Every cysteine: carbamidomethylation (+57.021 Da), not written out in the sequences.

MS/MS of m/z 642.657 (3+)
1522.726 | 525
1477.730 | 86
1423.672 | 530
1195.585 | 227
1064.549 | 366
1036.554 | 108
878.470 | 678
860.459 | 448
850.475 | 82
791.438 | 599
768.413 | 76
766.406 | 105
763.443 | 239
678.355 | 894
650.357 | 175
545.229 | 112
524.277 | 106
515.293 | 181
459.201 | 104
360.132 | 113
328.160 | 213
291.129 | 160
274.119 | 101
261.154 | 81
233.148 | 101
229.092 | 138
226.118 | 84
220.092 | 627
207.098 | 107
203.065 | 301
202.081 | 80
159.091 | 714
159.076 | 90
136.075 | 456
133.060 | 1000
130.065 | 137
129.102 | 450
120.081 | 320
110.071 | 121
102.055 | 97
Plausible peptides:
1. TRVSAYISWMNNVIASN | secure, 99%
PTMs: none; Calculated mass: 1924.9465 Da; Bond coverage: 10 of 16; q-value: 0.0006; Protein's organism: Mus musculus; Measured neutral mass: 1924.949 Da
Explained peaks:
- y1, 133.060
- imm Y, 136.075
- internal SA, 159.076
- imm W, 159.091
- y2-H2O, 202.081
- y2-NH3, 203.065
- y2, 220.092
- internal NN, 229.092
- internal SW, 274.119
- y3, 291.129
- internal NNV, 328.160
- internal MNN, 360.132
- internal MNNV, 459.201
- b5, 515.293
- a6, 650.357
- b6, 678.355
- a7, 763.443
- b7, 791.438
- a8, 850.475
- b8-H2O, 860.459
- b8, 878.470
- a9, 1036.554
- b9, 1064.549
- b10, 1195.585
- b12, 1423.672

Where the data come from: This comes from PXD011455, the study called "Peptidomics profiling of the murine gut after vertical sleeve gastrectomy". The analysed material came from Mus musculus. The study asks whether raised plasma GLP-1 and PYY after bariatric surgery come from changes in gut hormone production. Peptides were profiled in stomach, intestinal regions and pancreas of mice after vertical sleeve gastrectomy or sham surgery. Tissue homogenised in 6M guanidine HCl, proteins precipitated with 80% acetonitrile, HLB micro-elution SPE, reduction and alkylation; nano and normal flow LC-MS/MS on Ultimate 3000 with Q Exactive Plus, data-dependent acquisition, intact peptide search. Digestion enzyme: none used.